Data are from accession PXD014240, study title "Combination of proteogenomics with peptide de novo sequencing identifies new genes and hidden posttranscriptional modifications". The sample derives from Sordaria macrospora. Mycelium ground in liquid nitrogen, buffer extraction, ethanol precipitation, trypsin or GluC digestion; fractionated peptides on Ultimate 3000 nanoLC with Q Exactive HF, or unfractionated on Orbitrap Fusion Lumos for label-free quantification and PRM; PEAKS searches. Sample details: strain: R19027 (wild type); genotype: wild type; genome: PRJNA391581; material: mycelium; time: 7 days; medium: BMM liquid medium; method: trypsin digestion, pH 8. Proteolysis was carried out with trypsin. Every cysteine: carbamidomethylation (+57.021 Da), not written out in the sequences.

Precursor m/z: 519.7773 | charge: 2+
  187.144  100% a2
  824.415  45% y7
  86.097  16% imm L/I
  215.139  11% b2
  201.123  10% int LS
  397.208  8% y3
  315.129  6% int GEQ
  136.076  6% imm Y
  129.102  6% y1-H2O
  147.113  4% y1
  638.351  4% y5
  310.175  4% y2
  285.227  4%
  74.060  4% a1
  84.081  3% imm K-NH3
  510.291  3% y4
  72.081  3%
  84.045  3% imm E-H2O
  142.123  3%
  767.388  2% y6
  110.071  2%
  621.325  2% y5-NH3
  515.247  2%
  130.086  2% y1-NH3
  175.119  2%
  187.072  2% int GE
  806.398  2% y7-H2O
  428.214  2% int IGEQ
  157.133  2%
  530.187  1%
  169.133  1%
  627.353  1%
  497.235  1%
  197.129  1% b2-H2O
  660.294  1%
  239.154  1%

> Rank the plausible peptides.
TIGEQLSYK (confidence 0.99)

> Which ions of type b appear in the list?
b2.

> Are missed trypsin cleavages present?
No missed cleavages.

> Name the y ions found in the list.
y1, y2, y3, y4, y5, y6 and y7.

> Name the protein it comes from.
Uncharacterized protein (SMACR_01951, A0A8S8ZGL8), residues 71 to 79.